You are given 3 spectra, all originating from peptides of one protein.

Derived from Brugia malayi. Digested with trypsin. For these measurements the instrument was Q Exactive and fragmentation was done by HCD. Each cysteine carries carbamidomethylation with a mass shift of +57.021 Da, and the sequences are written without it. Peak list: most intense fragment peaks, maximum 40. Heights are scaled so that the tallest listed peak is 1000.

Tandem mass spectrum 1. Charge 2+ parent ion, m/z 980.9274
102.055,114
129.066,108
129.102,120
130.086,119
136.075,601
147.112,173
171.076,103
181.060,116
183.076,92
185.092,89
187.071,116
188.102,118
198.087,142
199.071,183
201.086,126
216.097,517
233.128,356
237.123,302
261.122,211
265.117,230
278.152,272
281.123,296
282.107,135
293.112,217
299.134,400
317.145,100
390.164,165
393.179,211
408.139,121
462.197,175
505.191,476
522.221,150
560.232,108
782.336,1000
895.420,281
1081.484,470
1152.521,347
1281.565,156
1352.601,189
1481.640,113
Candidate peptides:
#1 NTTYEAEAGELPYEDMK (very strong)
Ions assigned:
102.055: Imm-E
129.066: int. AG
129.102: y(1)-18
130.086: y(1)-17
136.075: Imm-Y
147.112: y(1)
183.076: int. EA-18
187.071: int. GE
188.102: a(2)
198.087: b(2)-18
199.071: b(2)-17
201.086: int. EA
216.097: b(2)
237.123: int. TY-28
261.122: y(2)-17
265.117: int. TY
278.152: y(2)
293.112: int. YE
299.134: b(3)-18
317.145: b(3)
390.164: int. PYE
393.179: y(3)
408.139: int. YED
462.197: b(4)-18
505.191: y(4)-17
522.221: y(4)
782.336: y(6)
895.420: y(7)
1081.484: y(9)
1152.521: y(10)
1281.565: y(11)
1352.601: y(12)
1481.640: y(13)

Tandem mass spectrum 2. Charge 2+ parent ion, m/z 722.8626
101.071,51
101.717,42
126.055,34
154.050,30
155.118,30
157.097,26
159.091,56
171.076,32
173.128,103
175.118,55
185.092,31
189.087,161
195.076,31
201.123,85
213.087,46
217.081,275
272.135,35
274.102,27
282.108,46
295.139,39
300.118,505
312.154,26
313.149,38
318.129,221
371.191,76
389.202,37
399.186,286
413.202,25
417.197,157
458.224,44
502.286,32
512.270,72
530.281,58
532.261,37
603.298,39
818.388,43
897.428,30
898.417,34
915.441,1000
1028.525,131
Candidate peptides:
#1 SETVIPSQAGWNR (very strong)
Ions assigned:
101.071: Imm-Q
157.097: int. PS-28
159.091: Imm-W
173.128: int. TV-28
175.118: y(1)
185.092: int. PS
189.087: a(2)
201.123: int. TV
217.081: b(2)
272.135: y(2)-17
295.139: int. PSQ-18
300.118: b(3)-18
313.149: int. PSQ
318.129: b(3)
389.202: a(4)
399.186: b(4)-18
417.197: b(4)
458.224: y(8)^2
502.286: a(5)
512.270: b(5)-18
530.281: b(5)
532.261: y(4)
603.298: y(5)
818.388: y(7)
897.428: y(8)-18
898.417: y(8)-17
915.441: y(8)
1028.525: y(9)

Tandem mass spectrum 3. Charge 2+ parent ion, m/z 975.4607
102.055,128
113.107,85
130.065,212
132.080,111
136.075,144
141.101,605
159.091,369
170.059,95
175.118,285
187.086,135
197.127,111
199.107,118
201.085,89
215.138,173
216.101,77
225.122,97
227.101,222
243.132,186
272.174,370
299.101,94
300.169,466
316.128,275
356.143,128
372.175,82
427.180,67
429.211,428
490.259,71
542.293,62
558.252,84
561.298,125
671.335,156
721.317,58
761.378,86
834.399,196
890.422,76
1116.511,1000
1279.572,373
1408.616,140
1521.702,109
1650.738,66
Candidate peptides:
#1 IWELEYPEEAEASLDR (very strong)
Ions assigned:
102.055: Imm-E
136.075: Imm-Y
159.091: Imm-W
175.118: y(1)
199.107: int. PE-28
201.085: int. EA
215.138: int. EL-28
225.122: int. EL-18
227.101: int. PE
243.132: int. EL
272.174: a(2)
300.169: b(2)
316.128: int. WE
356.143: int. PEE
372.175: int. ELE
427.180: int. PEEA
429.211: b(3)
490.259: y(4)
542.293: b(4)
558.252: int. WELE
561.298: y(5)
671.335: b(5)
761.378: y(7)
834.399: b(6)
890.422: y(8)
1116.511: y(10)
1279.572: y(11)
1408.616: y(12)
1521.702: y(13)
1650.738: y(14)

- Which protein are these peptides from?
  BMA-UNC-87, isoform b (Bma-unc-87, A0A5S6PJF5).

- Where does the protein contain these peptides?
  NTTYEAEAGELPYEDMK (306-322), SETVIPSQAGWNR (324-336), IWELEYPEEAEASLDR (360-375).

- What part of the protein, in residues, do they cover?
  They cover 12% of the protein, 46 of its 376 residues.